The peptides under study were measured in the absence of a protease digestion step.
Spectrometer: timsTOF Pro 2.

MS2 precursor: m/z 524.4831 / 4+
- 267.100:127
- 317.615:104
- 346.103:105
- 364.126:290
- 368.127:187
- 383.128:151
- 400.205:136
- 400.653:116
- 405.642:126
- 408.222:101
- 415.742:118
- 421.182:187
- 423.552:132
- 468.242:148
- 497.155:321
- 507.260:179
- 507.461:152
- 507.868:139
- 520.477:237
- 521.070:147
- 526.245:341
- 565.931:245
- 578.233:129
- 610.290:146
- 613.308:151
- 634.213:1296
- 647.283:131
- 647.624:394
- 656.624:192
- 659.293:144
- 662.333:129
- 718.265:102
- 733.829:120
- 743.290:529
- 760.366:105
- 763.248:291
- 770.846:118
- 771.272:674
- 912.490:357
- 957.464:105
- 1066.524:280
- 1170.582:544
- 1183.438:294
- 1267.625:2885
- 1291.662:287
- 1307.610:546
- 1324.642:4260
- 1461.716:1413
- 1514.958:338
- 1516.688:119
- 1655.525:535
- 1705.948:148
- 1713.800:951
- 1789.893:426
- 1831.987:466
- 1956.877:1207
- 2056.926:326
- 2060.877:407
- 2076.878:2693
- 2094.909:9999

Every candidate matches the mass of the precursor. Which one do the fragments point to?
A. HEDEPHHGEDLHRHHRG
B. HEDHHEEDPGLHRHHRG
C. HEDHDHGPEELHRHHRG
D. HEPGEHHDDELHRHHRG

C: HEDHDHGPEELHRHHRG.

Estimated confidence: 0.99
Peaks accounted for:
- 267.100: b2
- 317.615: b5^2
- 364.126: b3-H2O
- 400.205: y6^2
- 405.642: b7-H2O^2
- 421.182: int(HGPE)
- 497.155: int(EDHD)
- 526.245: y13^3
- 610.290: y15^3
- 634.213: b5
- 662.333: y5
- 771.272: b6
- 912.490: y7
- 1170.582: y9
- 1183.438: b10
- 1267.625: y10
- 1307.610: y11-NH3
- 1324.642: y11
- 1461.716: y12
- 1713.800: y14
- 2094.909: p